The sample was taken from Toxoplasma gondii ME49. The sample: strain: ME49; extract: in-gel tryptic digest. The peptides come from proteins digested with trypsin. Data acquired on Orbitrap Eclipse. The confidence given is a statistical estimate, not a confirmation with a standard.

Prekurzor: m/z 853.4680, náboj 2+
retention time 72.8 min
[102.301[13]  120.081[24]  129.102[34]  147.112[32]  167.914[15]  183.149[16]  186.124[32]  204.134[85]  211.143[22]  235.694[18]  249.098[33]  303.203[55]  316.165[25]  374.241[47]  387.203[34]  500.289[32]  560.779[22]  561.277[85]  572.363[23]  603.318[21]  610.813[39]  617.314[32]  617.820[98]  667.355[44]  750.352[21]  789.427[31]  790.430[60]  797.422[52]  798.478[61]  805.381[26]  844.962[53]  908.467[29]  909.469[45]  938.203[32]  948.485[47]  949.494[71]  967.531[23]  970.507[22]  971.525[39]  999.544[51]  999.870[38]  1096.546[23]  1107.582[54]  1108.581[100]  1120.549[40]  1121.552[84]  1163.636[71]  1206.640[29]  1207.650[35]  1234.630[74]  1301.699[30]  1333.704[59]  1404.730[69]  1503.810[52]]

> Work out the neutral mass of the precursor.
The calculation (m/z − 1.00728) × 2 returns 1704.921 Da.

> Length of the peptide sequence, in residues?
It contains 17 residues.

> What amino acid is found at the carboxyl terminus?
Residue: lysine (K).

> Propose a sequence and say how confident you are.
LPFAAVHGDPDLVAVGK
Confidence: 0.99

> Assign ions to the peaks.
- 120.081: immonium F
- 129.102: y1-H2O
- 147.112: y1
- 183.149: a2
- 186.124: y2-H2O
- 204.134: y2
- 211.143: b2
- 303.203: y3
- 316.165: internal PFA
- 374.241: y4
- 387.203: internal PFAA
- 500.289: b5
- 560.779: b11 2+
- 617.314: b12 2+
- 798.478: y8
- 844.962: precursor-NH3 2+
- 908.467: b9
- 970.507: y10
- 1107.582: y11
- 1120.549: b11
- 1206.640: y12
- 1207.650: y12 13C

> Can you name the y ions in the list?
y1, y2, y3, y4, y8, y10, y11 and y12.

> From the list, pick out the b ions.
b2, b5, b9, b11 and b12.

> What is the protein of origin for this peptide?
FAD Malate-dehydrogenase (MDH-FAD) (TGME49_288500, S8GHC9), residues 367 to 383.